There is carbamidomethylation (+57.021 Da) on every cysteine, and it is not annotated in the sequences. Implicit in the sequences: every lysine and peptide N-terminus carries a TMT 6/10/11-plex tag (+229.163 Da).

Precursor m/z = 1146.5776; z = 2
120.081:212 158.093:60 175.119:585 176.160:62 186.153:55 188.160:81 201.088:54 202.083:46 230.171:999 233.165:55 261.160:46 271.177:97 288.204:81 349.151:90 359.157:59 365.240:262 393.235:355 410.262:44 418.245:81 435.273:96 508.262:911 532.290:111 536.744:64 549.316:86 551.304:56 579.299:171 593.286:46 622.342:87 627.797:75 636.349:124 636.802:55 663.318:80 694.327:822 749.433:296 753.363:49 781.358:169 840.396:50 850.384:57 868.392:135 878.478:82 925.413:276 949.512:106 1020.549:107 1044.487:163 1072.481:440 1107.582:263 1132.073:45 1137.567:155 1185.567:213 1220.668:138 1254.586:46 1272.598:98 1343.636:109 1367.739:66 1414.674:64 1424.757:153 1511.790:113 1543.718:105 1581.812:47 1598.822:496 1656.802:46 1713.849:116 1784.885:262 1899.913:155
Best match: YDADSSGFISAAELSNFLR
Match confidence: very strong, 99%
Modified residues: only the fixed ones; Chemical formula: C99[13C]4H155N24[15N]O34; Calculated mass: 2291.1273 Da; Intensity explained: 93%; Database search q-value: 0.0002; Protein match: Secretagogin (Scgn, Q6R556); Protein positions: 117-135
Fragment ions: 120.08 immonium F | 158.09 y1-NH3 | 175.12 y1 | 201.09 internal-AE | 202.08 internal-SN | 230.17 intact tag | 233.17 internal-FI-CO | 261.16 internal-FI | 271.18 y2-NH3 | 288.20 y2 | 349.15 internal-SNF | 359.16 internal-SAAE | 365.24 a1 | 393.24 b1 | 418.25 y3-NH3 | 435.27 y3 | 508.26 b2 | 532.29 y4-NH3 | 549.32 y4 | 551.30 a3 | 579.30 b3 | 636.35 y5 | 694.33 b4 | 749.43 y6 | 753.36 a5 | 781.36 b5 | 840.40 a6 | 850.38 b6-H2O | 868.39 b6 | 878.48 y7 | 925.41 b7 | 949.51 y8 | 1020.55 y9 | 1044.49 a8 | 1072.48 b8 | 1107.58 y10 | 1137.57 parent-H2O++ | 1185.57 b9 | 1220.67 y11 | 1254.59 b10-H2O | 1272.60 b10 | 1343.64 b11 | 1367.74 y12 | 1414.67 b12 | 1424.76 y13 | 1511.79 y14 | 1543.72 b13 | 1598.82 y15 | 1656.80 b14 | 1713.85 y16 | 1784.89 y17 | 1899.91 y18

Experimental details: Organism of origin: Rattus norvegicus. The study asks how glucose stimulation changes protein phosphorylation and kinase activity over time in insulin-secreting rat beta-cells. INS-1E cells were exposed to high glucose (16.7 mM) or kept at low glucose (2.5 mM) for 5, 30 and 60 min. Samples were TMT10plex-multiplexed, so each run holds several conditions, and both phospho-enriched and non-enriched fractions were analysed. Sample details: strain: INS-1E; material: cell lysate; medium: Krebs-Ringer bicarbonate HEPES buffer; extract: TiO2 phosphopeptide-enriched; multiplexed conditions: high glucose 16.7 mM and low glucose 2.5 mM at 5, 30 and 60 min. Digestion was done with trypsin. Instrument = LTQ Orbitrap Elite.